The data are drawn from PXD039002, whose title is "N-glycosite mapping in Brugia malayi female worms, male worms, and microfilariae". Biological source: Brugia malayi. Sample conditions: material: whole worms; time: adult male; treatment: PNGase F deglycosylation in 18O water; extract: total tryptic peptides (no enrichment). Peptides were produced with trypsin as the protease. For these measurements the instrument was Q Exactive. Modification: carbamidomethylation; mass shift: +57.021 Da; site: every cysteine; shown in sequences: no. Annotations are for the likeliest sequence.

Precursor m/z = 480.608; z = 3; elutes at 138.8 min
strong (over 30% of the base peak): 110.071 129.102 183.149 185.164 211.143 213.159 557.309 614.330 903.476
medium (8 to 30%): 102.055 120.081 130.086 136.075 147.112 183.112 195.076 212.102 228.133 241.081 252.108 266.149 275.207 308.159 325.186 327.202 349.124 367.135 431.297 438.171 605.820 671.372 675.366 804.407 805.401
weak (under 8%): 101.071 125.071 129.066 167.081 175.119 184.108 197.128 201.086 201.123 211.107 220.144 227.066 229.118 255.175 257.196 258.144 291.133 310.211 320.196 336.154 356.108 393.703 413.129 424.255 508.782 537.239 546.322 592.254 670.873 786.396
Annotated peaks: y(1) 147.112 | y(2) 275.207 | y(4) 431.297 | y(5) 546.322 | y(6) 675.366 | y(7) 804.407 | y(8) 903.476 | y(9)^2 508.782 | y(10)^2 557.309 | y(11)^2 614.330 | y(12)^2 670.873 | b(2) 213.159 | b(3) 327.202 | b(4) 424.255 | y(1)-H2O 129.102 | y(1)-NH3 130.086 | y(2)-H2O 257.196 | y(7)-H2O 786.396 | y(7)-H2O^2 393.703 | y(11)-NH3^2 605.820 | a(2) 185.164 | internal PI-CO 183.149 | internal NP-CO 184.108 | internal VE-CO 201.123 | internal VE-H2O 211.107 | internal PI 211.143 | internal NP 212.102 | internal LN 228.133 | internal VE 229.118 | internal PIV 310.211 | internal LNP 325.186 | immonium E 102.055 | y(12)^2 M+1 671.372
Possible identities:
  VLNPIVEEDGVKK	0.99
PTMs: none; Elemental formula: C64H110N16O21; Calculated monoisotopic mass: 1438.8031 Da; Share of listed intensity explained: 72%; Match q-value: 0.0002; Protein's organism: Brugia malayi